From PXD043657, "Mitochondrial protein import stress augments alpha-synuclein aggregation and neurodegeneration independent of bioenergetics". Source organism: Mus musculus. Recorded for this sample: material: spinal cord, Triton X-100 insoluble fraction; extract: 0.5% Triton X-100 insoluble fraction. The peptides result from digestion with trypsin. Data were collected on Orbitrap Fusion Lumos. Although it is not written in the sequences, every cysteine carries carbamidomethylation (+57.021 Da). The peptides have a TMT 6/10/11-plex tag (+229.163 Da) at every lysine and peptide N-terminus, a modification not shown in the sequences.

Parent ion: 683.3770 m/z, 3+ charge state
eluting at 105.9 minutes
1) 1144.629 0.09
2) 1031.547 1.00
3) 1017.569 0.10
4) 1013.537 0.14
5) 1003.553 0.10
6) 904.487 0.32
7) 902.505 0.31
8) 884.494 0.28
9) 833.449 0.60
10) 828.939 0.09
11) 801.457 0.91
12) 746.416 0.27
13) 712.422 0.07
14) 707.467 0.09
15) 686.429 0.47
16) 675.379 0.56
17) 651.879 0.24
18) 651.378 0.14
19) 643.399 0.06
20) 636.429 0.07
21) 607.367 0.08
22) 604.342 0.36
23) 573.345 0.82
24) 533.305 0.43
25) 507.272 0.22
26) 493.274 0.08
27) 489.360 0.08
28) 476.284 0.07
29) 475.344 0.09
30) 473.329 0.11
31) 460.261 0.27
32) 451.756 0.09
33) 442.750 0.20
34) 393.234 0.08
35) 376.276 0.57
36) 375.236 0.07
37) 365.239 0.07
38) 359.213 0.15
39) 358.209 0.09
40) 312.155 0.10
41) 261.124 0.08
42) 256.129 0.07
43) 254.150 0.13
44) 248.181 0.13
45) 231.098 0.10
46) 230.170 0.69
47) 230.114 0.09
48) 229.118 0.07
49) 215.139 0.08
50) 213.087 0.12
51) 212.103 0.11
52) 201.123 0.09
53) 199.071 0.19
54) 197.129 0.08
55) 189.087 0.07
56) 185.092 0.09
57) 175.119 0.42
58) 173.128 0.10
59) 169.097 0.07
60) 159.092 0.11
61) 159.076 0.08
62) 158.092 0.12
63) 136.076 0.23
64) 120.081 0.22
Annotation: y1-NH3 (158.092), int AS (159.076), int SL-CO (173.128), y1 (175.119), int TS (189.087), int TL-H2O (197.129), int SL (201.123), int ASA-H2O (212.103), int TE-H2O (213.087), int TL (215.139), int LD (229.118), int ASA (230.114), tag ion (230.170), int TE (231.098), y3-NH3 (358.209), b1 (359.213), y3 (375.236), b2 (460.261), y4 (476.284), y5 (533.305), b3 (573.345), y6 (604.342), y7 (675.379), b4 (686.429), y8 (746.416), b5 (801.457), y9 (833.449), b6-H2O (884.494), b6 (902.505), y10 (904.487), a7 (1003.553), b7-H2O (1013.537), y11 (1017.569), b7 (1031.547), b8 (1144.629)
Suggested sequence: ETLLDTELASAAAGTSLR, probability 0.99
Chemical formula: C84[13C]4H151N22[15N]O32
Mass error: +4.5 ppm
Intensity explained: 72%
Backbone bonds with an ion: 16 of 17
Observed mass: 2047.109 Da
Order not fixed by the main ion series: S16-L17